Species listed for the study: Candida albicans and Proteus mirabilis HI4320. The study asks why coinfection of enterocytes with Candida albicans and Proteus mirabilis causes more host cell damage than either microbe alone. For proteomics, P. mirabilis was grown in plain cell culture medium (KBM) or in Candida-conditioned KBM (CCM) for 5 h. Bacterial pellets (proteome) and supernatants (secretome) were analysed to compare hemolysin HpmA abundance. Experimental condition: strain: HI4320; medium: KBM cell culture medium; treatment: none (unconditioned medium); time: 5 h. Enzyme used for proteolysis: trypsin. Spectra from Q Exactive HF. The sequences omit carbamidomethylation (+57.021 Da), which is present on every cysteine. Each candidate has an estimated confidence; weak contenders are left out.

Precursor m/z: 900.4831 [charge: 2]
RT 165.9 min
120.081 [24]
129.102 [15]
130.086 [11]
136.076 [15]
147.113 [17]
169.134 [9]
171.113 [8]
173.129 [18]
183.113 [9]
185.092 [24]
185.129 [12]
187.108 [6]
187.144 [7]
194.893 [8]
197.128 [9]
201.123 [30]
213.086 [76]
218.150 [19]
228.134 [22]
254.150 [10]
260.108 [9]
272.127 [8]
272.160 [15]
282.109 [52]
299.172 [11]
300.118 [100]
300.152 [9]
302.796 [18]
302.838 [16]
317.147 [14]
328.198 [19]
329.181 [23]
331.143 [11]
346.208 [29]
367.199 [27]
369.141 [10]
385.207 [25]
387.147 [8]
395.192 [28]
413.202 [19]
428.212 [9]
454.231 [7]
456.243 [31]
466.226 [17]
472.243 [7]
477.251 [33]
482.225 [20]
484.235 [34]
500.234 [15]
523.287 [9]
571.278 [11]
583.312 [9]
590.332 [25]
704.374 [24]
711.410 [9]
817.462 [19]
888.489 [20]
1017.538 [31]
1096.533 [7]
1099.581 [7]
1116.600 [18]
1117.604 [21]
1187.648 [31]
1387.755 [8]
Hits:
1. ISPDSLAVEALNLMQAK | 0.99
Modifications: none
Theoretical neutral mass: 1798.9499 Da
Error: +1.0 ppm
Intensity explained: 63%
Cleavages seen: 14 of 16
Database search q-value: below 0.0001
Explained peaks: 129.102 -> y1-H2O; 130.086 -> y1-NH3; 147.113 -> y1; 173.129 -> a2; 183.113 -> b2-H2O; 201.123 -> b2; 218.150 -> y2; 254.150 -> int(SLA-H2O); 272.160 -> int(SLA); 282.109 -> int(SPD-H2O); 299.172 -> int(ALN); 300.118 -> int(SPD); 300.152 -> int(AVE); 328.198 -> y3-H2O; 329.181 -> y3-NH3; 331.143 -> int(MQA); 346.208 -> y3; 385.207 -> a4; 387.147 -> int(SPDS); 395.192 -> b4-H2O; 413.202 -> b4; 428.212 -> int(EALN); 472.243 -> a5; 477.251 -> y4; 482.225 -> b5-H2O; 500.234 -> b5; 590.332 -> y5; 704.374 -> y6; 817.462 -> y7; 888.489 -> y8; 1017.538 -> y9; 1099.581 -> y10-NH3; 1116.600 -> y10; 1117.604 -> y10 isotope; 1187.648 -> y11; 1387.755 -> y13